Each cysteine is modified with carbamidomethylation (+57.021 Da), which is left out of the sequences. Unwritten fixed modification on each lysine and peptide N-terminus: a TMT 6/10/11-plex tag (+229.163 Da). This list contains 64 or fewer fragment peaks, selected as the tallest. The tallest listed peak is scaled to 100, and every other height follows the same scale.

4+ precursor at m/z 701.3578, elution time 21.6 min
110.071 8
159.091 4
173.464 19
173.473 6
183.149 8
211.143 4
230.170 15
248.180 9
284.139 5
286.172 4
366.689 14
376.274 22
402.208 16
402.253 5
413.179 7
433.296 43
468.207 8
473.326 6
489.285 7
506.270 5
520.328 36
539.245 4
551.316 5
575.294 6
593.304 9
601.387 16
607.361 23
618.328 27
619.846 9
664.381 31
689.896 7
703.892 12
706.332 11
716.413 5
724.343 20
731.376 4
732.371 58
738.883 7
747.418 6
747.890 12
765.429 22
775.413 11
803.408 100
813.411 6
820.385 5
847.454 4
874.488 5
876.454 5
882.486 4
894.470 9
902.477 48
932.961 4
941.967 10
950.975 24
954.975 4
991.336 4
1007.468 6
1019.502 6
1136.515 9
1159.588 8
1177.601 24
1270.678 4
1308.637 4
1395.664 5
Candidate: ATSENAVPIASHSMPWETGSSGK
Confidence: confident, 99%
Elemental formula: C115[13C]8H194N30[15N]2O40S
Share of listed intensity explained: 74%
Cleavages seen: 17 of 22
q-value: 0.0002
Protein: Uncharacterized protein (CTHT_0012320, G0S147)
Location: 59-81
Identified fragments: 803.41 b6, 732.37 b5, 902.48 b7, 433.30 y2, 520.33 y3, 664.38 y5, 618.33 b4, 1177.60 y9, 950.98 y16²⁺, 607.36 y4, 765.43 y6, 376.27 y1, 230.17 cleaved tag, 747.89 b13²⁺, 775.41 a6, 941.97 y16-H2O²⁺, 593.30 PIASHS internal, 894.47 y7, 1159.59 y9-H2O, 110.07 H immonium, 183.15 PI-CO internal, 738.88 b13-H2O²⁺, 489.29 b3, 413.18 PWE internal, 813.41 b14²⁺, 1019.50 b17²⁺, 747.42 y6-H2O, 402.25 b2, 506.27 PIASH internal, 284.14 PW internal, 1395.66 y11, 876.45 y7-H2O, 954.98 b16²⁺, 211.14 PI internal, 1270.68 b11, 159.09 W immonium, 1308.64 y10

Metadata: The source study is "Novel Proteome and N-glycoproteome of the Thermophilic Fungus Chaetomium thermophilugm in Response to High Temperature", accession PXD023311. Taxonomy: Thermochaetoides thermophila. Sample conditions: strain: CGMCC 3.17990; material: mycelium; medium: CCM medium; time: 3 days growth; temperature: 30, 50 and 55 °C mixed in one TMT set; fraction: 3. Digestion of the proteins employed trypsin. Setup: Q Exactive Plus, HCD.